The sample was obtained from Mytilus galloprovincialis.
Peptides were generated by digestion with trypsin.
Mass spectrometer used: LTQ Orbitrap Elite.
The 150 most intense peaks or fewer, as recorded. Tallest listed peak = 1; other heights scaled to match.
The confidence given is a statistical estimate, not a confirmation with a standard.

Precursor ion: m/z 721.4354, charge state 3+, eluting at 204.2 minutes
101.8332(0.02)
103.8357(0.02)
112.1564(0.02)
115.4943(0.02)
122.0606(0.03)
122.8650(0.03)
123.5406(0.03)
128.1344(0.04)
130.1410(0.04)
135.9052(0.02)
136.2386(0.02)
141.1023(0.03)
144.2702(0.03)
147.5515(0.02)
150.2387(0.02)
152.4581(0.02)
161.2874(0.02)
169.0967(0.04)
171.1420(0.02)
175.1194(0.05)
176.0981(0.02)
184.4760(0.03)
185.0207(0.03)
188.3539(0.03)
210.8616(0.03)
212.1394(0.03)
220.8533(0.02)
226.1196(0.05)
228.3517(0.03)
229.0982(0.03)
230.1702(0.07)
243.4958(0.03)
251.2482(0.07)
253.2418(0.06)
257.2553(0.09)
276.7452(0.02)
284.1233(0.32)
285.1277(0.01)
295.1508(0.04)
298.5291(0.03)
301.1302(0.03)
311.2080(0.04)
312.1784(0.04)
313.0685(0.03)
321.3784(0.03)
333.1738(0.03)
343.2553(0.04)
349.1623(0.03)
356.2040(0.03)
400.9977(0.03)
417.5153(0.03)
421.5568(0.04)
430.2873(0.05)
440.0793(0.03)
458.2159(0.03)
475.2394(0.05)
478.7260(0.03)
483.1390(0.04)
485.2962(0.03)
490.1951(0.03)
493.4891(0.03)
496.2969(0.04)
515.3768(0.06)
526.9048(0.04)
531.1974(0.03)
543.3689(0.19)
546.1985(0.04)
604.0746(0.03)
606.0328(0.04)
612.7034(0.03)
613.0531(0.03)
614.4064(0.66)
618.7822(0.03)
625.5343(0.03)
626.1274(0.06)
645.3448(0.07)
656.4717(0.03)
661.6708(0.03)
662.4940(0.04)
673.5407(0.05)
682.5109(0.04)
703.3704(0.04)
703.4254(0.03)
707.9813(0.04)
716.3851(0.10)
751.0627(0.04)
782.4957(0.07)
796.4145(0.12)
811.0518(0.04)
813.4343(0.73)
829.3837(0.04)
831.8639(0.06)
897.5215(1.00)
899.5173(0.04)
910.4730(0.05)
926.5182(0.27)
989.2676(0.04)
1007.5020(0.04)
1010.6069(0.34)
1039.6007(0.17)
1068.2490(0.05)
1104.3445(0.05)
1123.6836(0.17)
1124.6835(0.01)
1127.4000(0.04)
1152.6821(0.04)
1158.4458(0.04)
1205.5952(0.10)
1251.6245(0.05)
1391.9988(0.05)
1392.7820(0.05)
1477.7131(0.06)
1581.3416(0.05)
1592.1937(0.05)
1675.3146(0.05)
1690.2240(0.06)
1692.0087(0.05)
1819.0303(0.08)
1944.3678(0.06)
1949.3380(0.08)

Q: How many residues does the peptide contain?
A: 18 residues long.

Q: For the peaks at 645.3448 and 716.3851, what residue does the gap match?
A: A gap of 71.0403 fits alanine (A), residue mass 71.0371.

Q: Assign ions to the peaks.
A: y1 175.1194 | y2 312.1784 | y3 475.2394 | y5 645.3448 | y6 716.3851 | y7 813.4343 | y8 926.5182 | y9 1039.6007 | y10 1152.6821 | b1 343.2553 | b2 430.2873 | b3 543.3689 | b4 614.4064 | b6 782.4957 | b7 897.5215 | b8 1010.6069 | b9 1123.6836 | y2-17 295.1508 | y3-17 458.2159 | y7-17 796.4145 | a3 515.3768 | internal AP-28 141.1023 | internal AP 169.0967 | internal PAG 226.1196 | internal PAD 284.1233 | internal YH 301.1302 | tag ion 230.1702 | reporter ion 128.1344 | reporter ion 130.1410 | internal PAD isotope 285.1277 | b9 isotope 1124.6835

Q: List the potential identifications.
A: (+229.16)-ISLAPADLLILPAGIYHR
Match probability: 0.99
Other possibilities: nothing close